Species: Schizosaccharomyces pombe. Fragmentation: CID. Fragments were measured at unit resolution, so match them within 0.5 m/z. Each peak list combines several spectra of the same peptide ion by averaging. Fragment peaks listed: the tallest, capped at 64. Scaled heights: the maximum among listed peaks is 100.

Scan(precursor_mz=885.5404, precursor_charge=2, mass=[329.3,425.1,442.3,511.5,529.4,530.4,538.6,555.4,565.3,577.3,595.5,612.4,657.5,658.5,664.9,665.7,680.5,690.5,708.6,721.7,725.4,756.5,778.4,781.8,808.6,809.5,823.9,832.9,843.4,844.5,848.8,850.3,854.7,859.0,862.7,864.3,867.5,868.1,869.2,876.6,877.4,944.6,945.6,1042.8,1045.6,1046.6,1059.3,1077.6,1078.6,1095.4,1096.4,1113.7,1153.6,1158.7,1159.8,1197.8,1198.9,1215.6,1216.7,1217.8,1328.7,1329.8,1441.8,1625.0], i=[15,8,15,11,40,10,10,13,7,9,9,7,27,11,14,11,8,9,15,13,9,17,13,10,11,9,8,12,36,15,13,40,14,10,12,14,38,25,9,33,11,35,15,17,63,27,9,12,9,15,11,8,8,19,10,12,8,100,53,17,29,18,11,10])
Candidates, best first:
  TNLLIGLTTSVKPTLAK: 0.99
PTMs: none | Molecular formula: C80H144N20O24 | Monoisotopic mass: 1769.0662 Da | Share of listed intensity explained: 64% | Bond coverage: 10 of 16 | Protein's organism: Schizosaccharomyces pombe
Peak assignments: b3 = 329.3, b4-NH3 = 425.1, b4 = 442.3, y5 = 529.4, y5 M+1 = 530.4, b5 = 555.4, b6-NH3 = 595.5, b6 = 612.4, y6 = 657.5, y6 M+1 = 658.5, y13²⁺ = 664.9, b7-NH3 = 708.6, y14²⁺ = 721.7, b7 = 725.4, y7 = 756.5, b8-H2O = 808.6, y8 = 843.4, y8 M+1 = 844.5, parent-H2O²⁺ = 876.6, y9 = 944.6, y9 M+1 = 945.6, y10 = 1045.6, y10 M+1 = 1046.6, b11 = 1113.7, y11 = 1158.7, y11 M+1 = 1159.8, y12-H2O = 1197.8, y12-H2O M+1 = 1198.9, y12 = 1215.6, y12 M+1 = 1216.7, y13 = 1328.7, y13 M+1 = 1329.8, y14 = 1441.8